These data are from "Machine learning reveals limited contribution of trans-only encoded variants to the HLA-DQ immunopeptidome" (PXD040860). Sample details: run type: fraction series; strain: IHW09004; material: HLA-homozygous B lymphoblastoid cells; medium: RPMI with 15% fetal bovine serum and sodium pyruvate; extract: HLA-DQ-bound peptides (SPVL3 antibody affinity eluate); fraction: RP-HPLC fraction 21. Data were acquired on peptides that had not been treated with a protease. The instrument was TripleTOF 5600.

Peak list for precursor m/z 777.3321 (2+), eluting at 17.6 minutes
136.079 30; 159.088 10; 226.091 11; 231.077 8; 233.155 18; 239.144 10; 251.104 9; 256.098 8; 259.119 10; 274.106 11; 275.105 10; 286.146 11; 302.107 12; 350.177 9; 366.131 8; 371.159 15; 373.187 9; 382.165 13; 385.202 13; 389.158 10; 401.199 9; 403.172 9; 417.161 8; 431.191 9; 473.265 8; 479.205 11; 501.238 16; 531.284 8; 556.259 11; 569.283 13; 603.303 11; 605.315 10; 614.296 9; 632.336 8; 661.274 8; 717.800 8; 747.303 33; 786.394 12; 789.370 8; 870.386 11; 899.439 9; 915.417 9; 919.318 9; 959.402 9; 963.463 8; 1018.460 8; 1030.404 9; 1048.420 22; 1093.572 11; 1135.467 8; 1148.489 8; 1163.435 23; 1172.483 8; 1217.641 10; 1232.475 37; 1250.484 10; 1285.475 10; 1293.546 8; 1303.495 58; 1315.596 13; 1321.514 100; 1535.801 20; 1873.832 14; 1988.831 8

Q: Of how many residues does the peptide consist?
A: 13 residues.

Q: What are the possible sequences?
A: KENEMDWDDSALT (0.99)

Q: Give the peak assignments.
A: b11 1321.514, b11-H2O 1303.495, b10-H2O 1232.475, b6 747.303, b9 1163.435, b8 1048.420, y2 233.155, b4 501.238, DSA internal 274.106, b10 1250.484, b8-H2O 1030.404, DSA-H2O internal 256.098, b12²⁺ 717.800